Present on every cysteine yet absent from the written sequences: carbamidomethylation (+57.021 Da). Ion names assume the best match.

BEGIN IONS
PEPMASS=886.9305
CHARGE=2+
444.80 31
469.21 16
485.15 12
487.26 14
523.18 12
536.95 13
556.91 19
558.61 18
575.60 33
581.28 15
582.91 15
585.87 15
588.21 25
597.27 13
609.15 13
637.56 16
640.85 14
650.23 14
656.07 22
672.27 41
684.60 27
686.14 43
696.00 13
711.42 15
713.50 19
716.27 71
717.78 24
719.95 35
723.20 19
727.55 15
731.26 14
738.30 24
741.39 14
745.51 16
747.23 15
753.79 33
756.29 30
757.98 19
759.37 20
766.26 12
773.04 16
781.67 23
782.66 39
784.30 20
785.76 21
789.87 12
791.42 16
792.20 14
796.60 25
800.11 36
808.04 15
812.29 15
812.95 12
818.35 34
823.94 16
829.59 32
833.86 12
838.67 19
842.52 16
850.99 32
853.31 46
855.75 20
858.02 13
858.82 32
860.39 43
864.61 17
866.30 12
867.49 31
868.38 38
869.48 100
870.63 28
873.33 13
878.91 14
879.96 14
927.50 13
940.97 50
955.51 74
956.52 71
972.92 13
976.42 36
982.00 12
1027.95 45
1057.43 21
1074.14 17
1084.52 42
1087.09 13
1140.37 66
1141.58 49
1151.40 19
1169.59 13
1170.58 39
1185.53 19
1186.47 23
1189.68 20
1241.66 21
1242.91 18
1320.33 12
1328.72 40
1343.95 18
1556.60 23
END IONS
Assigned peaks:
- y8, 588.21
- y10, 716.27
- y13, 955.51
- y16, 1140.37
- y17, 1241.66
- y18, 1328.72
- y22 2+, 800.11
- b10, 747.23
- b11, 818.35
- b14, 1057.43
- b16, 1185.53
- b9-H2O, 672.27
Assignment: SSAAGASTGGAAPAGAGGGAGAAK
P(correct): 0.90
Molecular formula: C70H117N25O29
Monoisotopic mass: 1771.8449 Da
Share of listed intensity explained: 19%
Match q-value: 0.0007
Neutral mass: 1771.846 Da

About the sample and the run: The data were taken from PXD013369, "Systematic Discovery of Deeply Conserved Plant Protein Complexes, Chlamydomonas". The sample comes from Chlamydomonas reinhardtii. Recorded for this sample: run type: fraction series; strain: UTEX 2337 (cell wall-less); material: whole cells; extract: nuclear extract (CelLytic PN kit); method: size exclusion fractionation (BioSep-SEC-s4000), Orbitrap Fusion; fraction: 14. Cleaved with trypsin. Fragment tolerance: 0.5 m/z.